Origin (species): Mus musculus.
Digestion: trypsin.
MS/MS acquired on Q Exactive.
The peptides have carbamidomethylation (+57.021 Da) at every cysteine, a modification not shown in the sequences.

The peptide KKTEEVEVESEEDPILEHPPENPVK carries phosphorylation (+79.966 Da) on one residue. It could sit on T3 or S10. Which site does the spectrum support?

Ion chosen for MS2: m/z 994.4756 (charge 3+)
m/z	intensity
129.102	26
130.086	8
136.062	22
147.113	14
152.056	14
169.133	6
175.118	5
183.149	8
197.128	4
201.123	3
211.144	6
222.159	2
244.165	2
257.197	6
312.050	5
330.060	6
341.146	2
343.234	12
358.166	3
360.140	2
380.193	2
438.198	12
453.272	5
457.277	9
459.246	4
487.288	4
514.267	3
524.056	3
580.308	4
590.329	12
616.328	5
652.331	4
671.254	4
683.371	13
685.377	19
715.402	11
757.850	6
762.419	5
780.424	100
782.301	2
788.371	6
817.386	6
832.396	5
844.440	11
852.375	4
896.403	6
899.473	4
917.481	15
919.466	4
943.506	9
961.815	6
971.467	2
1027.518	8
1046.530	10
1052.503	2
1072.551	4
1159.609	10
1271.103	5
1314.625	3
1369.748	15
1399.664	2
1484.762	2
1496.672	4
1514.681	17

The modification is assigned to S10: KKTEEVEVES[Phospho]EEDPILEHPPENPVK. Looking at b6 at 715.402, b7 at 844.440 and b8 at 943.506, the match is with S10, not with T3.

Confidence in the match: 0.99
Fragment matches: b2^2+ at 129.102; y1-17 at 130.086; y1 at 147.113; internal PV-28 at 169.133; internal PI-28 at 183.149; internal PV at 197.128; internal PI at 211.144; b2 at 257.197; internal PEN at 341.146; y3 at 343.234; internal TEE at 360.140; internal LEH at 380.193; internal PPEN at 438.198; internal PILE at 453.272; y4 at 457.277; y8^2+ at 459.246; b4 at 487.288; y10^2+ at 580.308; internal PILEH at 590.329; b5 at 616.328; y6 at 683.371; y12^2+ at 685.377; b6 at 715.402; b13-98^2+ at 757.850; y7-18 at 762.419; y7 at 780.424; b7 at 844.440; y8-18 at 899.473; y8 at 917.481; b8 at 943.506; prec-98^3+ at 961.815; y9 at 1046.530; b18-98^2+ at 1052.503; b9 at 1072.551; y10 at 1159.609; b22-98^2+ at 1271.103; y12 at 1369.748; b12-98 at 1399.664; y13 at 1484.762; b13-98 at 1514.681